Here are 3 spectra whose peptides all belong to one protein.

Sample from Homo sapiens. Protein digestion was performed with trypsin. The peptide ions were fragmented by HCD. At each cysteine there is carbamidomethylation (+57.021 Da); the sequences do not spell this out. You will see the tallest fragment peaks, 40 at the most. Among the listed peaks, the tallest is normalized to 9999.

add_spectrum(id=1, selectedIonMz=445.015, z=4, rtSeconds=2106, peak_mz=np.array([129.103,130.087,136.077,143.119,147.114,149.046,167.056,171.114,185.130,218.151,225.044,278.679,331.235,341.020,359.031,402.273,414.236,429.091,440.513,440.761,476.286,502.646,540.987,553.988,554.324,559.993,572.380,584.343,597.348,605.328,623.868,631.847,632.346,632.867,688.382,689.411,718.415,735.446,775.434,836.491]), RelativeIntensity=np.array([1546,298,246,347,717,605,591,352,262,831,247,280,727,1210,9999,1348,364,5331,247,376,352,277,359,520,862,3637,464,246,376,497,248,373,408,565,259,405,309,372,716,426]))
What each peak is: a2 129.103; y1-NH3 130.087; immonium Y 136.077; y1 147.114; y2 218.151; y3 331.235; y4 402.273; int GDKI 414.236; p-H2O++++ 440.513; p-NH3++++ 440.761; y14+++ 502.646; y15+++ 540.987; y16+++ 559.993; y6 572.380; b6 584.343; y11++ 597.348; y12-H2O++ 623.868; b12++ 631.847; b12++ iso1 632.346; y12++ 632.867; b13++ 688.382; y13++ 689.411; y7-NH3 718.415; y7 735.446; y8 836.491
Peptide: VGDKIATQKTYGLALAK - high

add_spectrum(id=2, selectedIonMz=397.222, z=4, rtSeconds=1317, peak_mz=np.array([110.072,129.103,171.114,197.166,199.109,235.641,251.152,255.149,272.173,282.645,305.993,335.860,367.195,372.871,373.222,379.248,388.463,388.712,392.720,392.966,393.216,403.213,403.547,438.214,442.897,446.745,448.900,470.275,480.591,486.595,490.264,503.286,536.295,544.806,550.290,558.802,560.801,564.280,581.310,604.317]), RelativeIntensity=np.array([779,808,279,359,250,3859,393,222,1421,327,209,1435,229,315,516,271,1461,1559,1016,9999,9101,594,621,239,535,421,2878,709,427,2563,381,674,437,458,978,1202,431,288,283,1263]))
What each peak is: immonium H 110.072; int PT-CO 171.114; int PT 199.109; y4++ 235.641; int LH 251.152; y6+++ 255.149; y2 272.173; b5-NH3++ 282.645; y8+++ 335.860; b9+++ 372.871; y3 373.222; b3 379.248; p-H2O++++ 392.720; p-NH3++++ 392.966; p-NH3++++ iso1 393.216; y10+++ 403.213; y10+++ iso1 403.547; y7++ 446.745; y11+++ 448.900; y4 470.275; y12+++ 486.595; y8++ 503.286; int LERH 536.295; b9-NH3++ 550.290; b9++ 558.802; y9++ 560.801; b5-NH3 564.280; b5 581.310; y10++ 604.317
Peptide: KLHSDLERHPTPR - high

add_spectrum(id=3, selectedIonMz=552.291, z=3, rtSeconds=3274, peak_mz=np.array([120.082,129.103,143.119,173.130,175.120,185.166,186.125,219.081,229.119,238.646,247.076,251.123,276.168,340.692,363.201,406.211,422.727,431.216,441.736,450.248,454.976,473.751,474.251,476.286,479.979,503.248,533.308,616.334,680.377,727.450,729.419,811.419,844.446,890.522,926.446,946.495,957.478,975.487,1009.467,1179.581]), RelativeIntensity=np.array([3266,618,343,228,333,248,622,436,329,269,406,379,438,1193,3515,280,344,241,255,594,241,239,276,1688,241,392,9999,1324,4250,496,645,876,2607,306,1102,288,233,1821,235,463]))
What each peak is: immonium F 120.082; y1 175.120; b2 186.125; int DM-CO 219.081; int LD 229.119; y4++ 238.646; int DM 247.076; y2 276.168; y6++ 340.692; y3 363.201; y7++ 406.211; b8++ 422.727; int TSEL 431.216; y4 476.286; b5 503.248; y5 533.308; b6 616.334; y6 680.377; b7 729.419; y7 811.419; b8 844.446; y8 926.446; b9-H2O 957.478; b9 975.487; b11 1179.581
Peptide: GKTSELLDMFGISTR - high

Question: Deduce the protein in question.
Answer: Transketolase-like protein 2 (TKTL2, Q9H0I9).

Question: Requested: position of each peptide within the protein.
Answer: KLHSDLERHPTPR (103-115), VGDKIATQKTYGLALAK (315-331), GKTSELLDMFGISTR (600-614).

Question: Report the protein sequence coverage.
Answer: 45 of its 626 residues (7%).